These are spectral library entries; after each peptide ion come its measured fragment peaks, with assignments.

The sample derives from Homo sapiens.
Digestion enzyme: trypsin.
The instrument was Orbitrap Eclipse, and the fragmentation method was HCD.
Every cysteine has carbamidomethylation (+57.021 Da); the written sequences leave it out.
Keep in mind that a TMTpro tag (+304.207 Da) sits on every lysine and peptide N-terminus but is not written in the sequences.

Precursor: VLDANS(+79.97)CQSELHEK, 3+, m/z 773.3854
110.07=0.30 imm(H); 148.82=0.07; 148.83=0.07; 148.83=0.16; 148.84=0.19;
148.84=0.12; 148.85=0.08; 181.62=0.29; 230.17=0.17; 251.15=0.12 LH internal;
267.11=0.13 HE internal; 305.21=0.22 intact tag; 358.12=0.07; 359.21=0.67 y3(2+); 376.29=0.25 a1;
380.19=0.06 ELH internal; 388.29=0.08; 404.28=0.53 b1; 415.76=0.15 y4(2+); 443.75=0.11;
451.32=0.72 y1; 452.26=0.21; 478.26=0.06; 509.77=0.20; 517.37=0.26 b2;
523.76=0.07; 523.79=0.09 y6(2+); 532.28=0.22; 562.35=0.11 y2-18; 580.36=1.00 y2;
587.79=0.13; 622.30=0.11; 631.31=0.13; 632.39=0.71 b3; 647.37=0.06;
702.35=0.08 y9-98(2+); 703.43=0.38 b4; 717.42=0.81 y3; 734.72=0.15; 740.72=0.72 prec-98(3+);
746.73=0.10; 786.37=0.06; 794.89=0.12 y11-98(2+); 817.47=0.43 b5; 820.90=0.06 b12-98(2+);
830.50=0.25 y4; 852.40=0.07 y12-98(2+); 885.42=0.12 b13-98(2+); 886.49=0.21 b6-98; 904.50=0.07;
908.94=0.16 y13-98(2+); 955.51=0.07; 959.54=0.10 y5; 1021.50=0.07; 1024.02=0.08;
1030.01=0.14; 1030.51=0.22; 1032.02=0.12; 1046.52=0.08 b7-98; 1046.58=0.14 y6;
1384.81=0.07; 1390.65=0.15 b10-98; 1403.68=0.06 y9-98; 1503.74=0.14 b11-98
Confidence: 99%

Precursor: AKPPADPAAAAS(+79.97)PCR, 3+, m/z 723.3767
175.12=0.12 y1; 181.62=0.05; 230.17=0.11; 233.18=0.04; 240.13=0.04 PAA internal;
272.17=0.03; 284.12=0.04 PAD internal; 305.21=0.14 intact tag; 348.26=0.06 a1; 376.25=0.16 b1;
381.18=0.13 PPAD internal; 388.29=0.13; 390.78=0.06; 393.28=0.05; 404.78=0.24 b2(2+);
415.17=0.07 y3-17; 432.20=0.37 y3; 451.32=0.04; 453.31=0.04 b3(2+); 484.20=0.04;
501.22=0.04 y4-98; 537.35=0.05 b5(2+); 572.26=0.06 y5-98; 594.86=0.44 b6(2+); 632.30=0.08;
643.30=0.06 y6-98; 647.42=0.06; 648.42=0.08; 651.43=0.06; 652.43=0.07;
653.43=0.10; 678.91=0.04 b8(2+); 679.41=0.09; 691.05=0.34; 697.06=0.10;
714.33=0.06 y7-98; 714.43=0.04 b9(2+); 714.93=0.06 b9(2+) isotope; 808.55=0.08 b2; 813.48=0.04;
848.45=0.04; 865.40=0.06; 882.42=1.00 y9-98; 900.43=0.19; 955.51=0.11;
957.51=0.09; 958.01=0.11; 958.51=0.16; 967.52=0.04; 980.40=0.05 y9;
997.45=0.03 y10-98; 998.45=0.04 y10-98 isotope; 1027.59=0.04; 1028.58=0.09; 1031.59=0.04;
1032.60=0.06; 1033.60=0.09; 1165.54=0.05 y12-98; 1166.54=0.07; 1246.57=0.03;
1262.59=0.15 y13-98; 1263.59=0.32; 1281.60=0.06; 1750.86=0.03
Confidence: 99%